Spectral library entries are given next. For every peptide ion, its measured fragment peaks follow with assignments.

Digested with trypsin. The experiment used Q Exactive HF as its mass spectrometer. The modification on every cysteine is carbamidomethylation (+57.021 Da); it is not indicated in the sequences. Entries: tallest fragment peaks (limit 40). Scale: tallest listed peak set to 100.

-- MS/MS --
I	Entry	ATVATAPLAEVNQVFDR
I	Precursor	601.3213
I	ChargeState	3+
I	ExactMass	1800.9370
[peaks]
145.098 / 21 "a2"
155.081 / 22 "b2-H2O"
173.092 / 37 "b2"
175.119 / 72 "y1"
183.149 / 46 "internal PL-CO"
201.087 / 13 "internal AE"
201.124 / 14 "internal TV"
211.144 / 36 "internal PL"
226.119 / 14
254.150 / 59 "b3-H2O"
272.160 / 25 "b3"
282.181 / 24 "internal APL"
288.202 / 29
290.147 / 19 "y2"
325.187 / 17 "b4-H2O"
343.197 / 13 "b4"
408.223 / 12
411.222 / 29 "internal PLAE"
426.234 / 18 "b5-H2O"
437.214 / 64 "y3"
479.262 / 19
497.272 / 32 "b6-H2O"
536.284 / 51 "y4"
644.344 / 18 "y11(2+)"
647.318 / 14 "y5-NH3"
658.282 / 13
664.344 / 33 "y5"
676.855 / 14
716.358 / 18
761.354 / 22 "y6-NH3"
778.383 / 100 "y6"
781.923 / 15
830.361 / 25
877.454 / 42 "y7"
1006.500 / 42 "y8"
1060.512 / 14 "y9-NH3"
1077.531 / 62 "y9"
1190.620 / 16 "y10"
1287.689 / 24 "y11"
1288.666 / 13
Probability: 99%

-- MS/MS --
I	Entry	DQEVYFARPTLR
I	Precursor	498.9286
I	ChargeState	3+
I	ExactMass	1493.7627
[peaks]
120.081 / 31 "imm F"
129.103 / 10
133.061 / 70
136.076 / 36 "imm Y"
175.119 / 42 "y1"
211.144 / 32
227.068 / 10 "b2-NH3"
234.122 / 14
244.092 / 37 "b2"
304.128 / 9
373.135 / 10 "b3"
430.759 / 30 "y7(2+)"
486.301 / 10 "y4"
512.292 / 100 "y8(2+)"
561.824 / 82 "y9(2+)"
626.344 / 100 "y10(2+)"
681.859 / 17 "y11-NH3(2+)"
731.407 / 41
843.480 / 14 "y7-NH3"
Probability: 99%

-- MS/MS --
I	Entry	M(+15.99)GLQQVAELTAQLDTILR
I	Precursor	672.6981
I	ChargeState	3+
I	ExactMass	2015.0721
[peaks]
143.118 / 8
173.092 / 11 "internal TA"
175.119 / 49 "y1"
187.108 / 8
197.129 / 29 "internal LT-H2O"
200.103 / 11 "internal AQ"
201.087 / 25 "internal AE"
205.063 / 9 "b2"
215.139 / 9 "internal LT"
225.124 / 12
288.203 / 12 "y2"
302.655 / 13
308.161 / 10
318.148 / 16 "b3"
338.180 / 11
372.690 / 16
397.208 / 15
420.751 / 11 "y7-H2O(2+)"
434.236 / 31
446.209 / 14 "b4"
502.335 / 54 "y4"
533.305 / 12
535.269 / 14
535.779 / 9
574.261 / 47 "b5"
617.360 / 78 "y5"
648.332 / 10
674.341 / 9
730.446 / 99 "y6"
744.371 / 35 "b7"
840.492 / 11 "y7-H2O"
841.479 / 31 "y7-NH3"
858.504 / 100 "y7"
873.412 / 67 "b8"
889.923 / 9
929.540 / 99 "y8"
986.516 / 11
1030.589 / 64 "y9"
1032.625 / 9
1143.680 / 11 "y10"
Probability: 99%

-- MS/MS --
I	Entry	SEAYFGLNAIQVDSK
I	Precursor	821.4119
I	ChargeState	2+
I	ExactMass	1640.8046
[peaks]
120.081 / 80 "imm F"
129.103 / 16 "y1-H2O"
136.075 / 16 "imm Y"
216.537 / 30
217.082 / 80 "b2"
234.144 / 23 "y2"
288.120 / 100 "b3"
448.239 / 16 "y4"
576.299 / 18 "y5"
597.684 / 16
938.452 / 19
1044.563 / 59 "y10"
1138.508 / 39
1191.634 / 47 "y11"
Probability: 99%

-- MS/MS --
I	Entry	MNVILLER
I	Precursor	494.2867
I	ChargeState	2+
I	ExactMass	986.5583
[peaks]
69.241 / 4
70.066 / 7
72.082 / 14 "imm V"
86.097 / 46 "imm L/I"
87.056 / 7 "imm N"
101.072 / 5
104.053 / 67 "imm M"
120.081 / 22
175.119 / 35 "y1"
185.164 / 8
201.069 / 20
216.529 / 7
229.063 / 9 "b2-NH3"
246.091 / 100 "b2"
300.137 / 18
345.159 / 21 "b3"
413.222 / 15
417.244 / 19 "y3"
435.269 / 6
530.328 / 69 "y4"
630.387 / 6
643.414 / 82 "y5"
742.482 / 39 "y6"
856.522 / 17 "y7"
Probability: 99%